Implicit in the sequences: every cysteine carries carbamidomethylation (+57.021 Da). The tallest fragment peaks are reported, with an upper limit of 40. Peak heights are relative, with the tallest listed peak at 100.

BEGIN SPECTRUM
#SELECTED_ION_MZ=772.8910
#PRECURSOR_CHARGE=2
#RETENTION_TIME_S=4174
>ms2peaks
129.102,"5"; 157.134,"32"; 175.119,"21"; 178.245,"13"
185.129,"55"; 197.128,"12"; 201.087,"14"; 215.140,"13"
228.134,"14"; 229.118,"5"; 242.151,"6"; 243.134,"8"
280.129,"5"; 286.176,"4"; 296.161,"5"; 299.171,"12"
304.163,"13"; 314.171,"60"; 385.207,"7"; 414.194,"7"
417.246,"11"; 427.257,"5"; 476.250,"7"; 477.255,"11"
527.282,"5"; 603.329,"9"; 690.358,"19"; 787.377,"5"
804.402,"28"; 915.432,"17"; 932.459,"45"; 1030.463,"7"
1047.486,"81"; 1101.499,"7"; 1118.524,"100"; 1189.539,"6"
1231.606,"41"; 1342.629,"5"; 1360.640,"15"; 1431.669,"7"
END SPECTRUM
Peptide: LAELADQNSWIER
Certainty: 99%
PTMs: none; Theoretical neutral mass: 1543.7631 Da; Mass error: +2.8 ppm; Bond coverage: 11 of 12; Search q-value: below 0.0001; Source protein: Glycosyltransferase subfamily 4-like N-terminal domain-containing protein (Moth_0664, Q2RKP9); Position in protein: 909-921; Protein's organism: Moorella thermoacetica; Precursor neutral mass: 1543.767 Da
Explained peaks: 157.134 is a2 | 175.119 is y1 | 185.129 is b2 | 201.087 is int. AE | 215.140 is int. EL-28 | 243.134 is int. EL | 286.176 is a3 | 296.161 is b3-18 | 304.163 is y2 | 314.171 is b3 | 385.207 is int. AELA | 417.246 is y3 | 427.257 is b4 | 603.329 is y4 | 690.358 is y5 | 787.377 is y6-17 | 804.402 is y6 | 915.432 is y7-17 | 932.459 is y7 | 1030.463 is y8-17 | 1047.486 is y8 | 1101.499 is y9-17 | 1118.524 is y9 | 1231.606 is y10 | 1342.629 is y11-18 | 1360.640 is y11

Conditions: This one is from Moorella thermoacetica ATCC 39073. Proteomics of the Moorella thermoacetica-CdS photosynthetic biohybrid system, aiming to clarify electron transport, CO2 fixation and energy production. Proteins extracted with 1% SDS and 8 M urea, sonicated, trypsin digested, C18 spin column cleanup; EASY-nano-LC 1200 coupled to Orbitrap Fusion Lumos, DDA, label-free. Conditions of this sample: strain: ATCC 39073. The proteins underwent trypsin digestion. Spectra were recorded on Orbitrap Fusion Lumos using HCD fragmentation.